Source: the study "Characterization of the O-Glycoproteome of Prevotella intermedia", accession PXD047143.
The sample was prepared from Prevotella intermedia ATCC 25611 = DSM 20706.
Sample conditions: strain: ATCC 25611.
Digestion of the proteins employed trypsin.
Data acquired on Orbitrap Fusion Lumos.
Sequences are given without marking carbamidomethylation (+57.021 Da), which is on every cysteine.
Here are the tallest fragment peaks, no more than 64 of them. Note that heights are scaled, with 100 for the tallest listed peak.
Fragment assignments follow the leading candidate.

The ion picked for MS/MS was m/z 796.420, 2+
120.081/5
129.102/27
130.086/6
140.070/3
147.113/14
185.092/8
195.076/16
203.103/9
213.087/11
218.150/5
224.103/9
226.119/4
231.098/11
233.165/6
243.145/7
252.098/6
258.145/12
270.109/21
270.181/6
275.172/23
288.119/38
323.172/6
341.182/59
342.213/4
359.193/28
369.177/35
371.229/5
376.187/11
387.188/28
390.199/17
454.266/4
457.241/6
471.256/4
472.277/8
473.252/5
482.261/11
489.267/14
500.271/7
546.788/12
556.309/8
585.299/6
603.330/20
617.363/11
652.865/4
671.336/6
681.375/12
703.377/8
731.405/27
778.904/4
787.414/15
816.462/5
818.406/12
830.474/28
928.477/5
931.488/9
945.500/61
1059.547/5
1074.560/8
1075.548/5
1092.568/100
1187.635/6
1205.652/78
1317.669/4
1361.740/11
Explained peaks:
Imm-F: 120.081
y1-H2O: 129.102
y1-NH3: 130.086
y1: 147.113
a2: 203.103
b2-H2O: 213.087
y2: 218.150
b2: 231.098
internal-NK: 243.145
y3-NH3: 258.145
b3-H2O: 270.109
internal-GVL: 270.181
y3: 275.172
b3: 288.119
internal-VNK: 342.213
a4: 359.193
b4-H2O: 369.177
internal-TGVL: 371.229
internal-LFD: 376.187
b4: 387.188
y4: 390.199
internal-DVNK: 457.241
a5: 472.277
y9²⁺: 473.252
b5-H2O: 482.261
y5: 489.267
b5: 500.271
y10²⁺: 546.788
y11²⁺: 603.330
y6: 617.363
y12²⁺: 652.865
y13²⁺: 681.375
y7: 731.405
precursor-H2O²⁺: 787.414
y8: 830.474
y9-NH3: 928.477
y9: 945.500
y10-H2O: 1074.560
y10-NH3: 1075.548
y10: 1092.568
y11-H2O: 1187.635
y11: 1205.652
b12: 1317.669
y13: 1361.740
Likeliest peptide: ETGVLFDVNKVN[Deamidated]GAK
Estimated probability: 0.99
Other contenders: n/a
Backbone bonds with an ion: 13 of 14 | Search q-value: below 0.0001 | Source protein: Dipeptidyl peptidase IV (dpp-IV, Q6L872) | Protein positions: 71-85 | Taxon: Prevotella intermedia | Observed mass: 1590.825 Da | Residues whose order the peaks leave open: E1-T2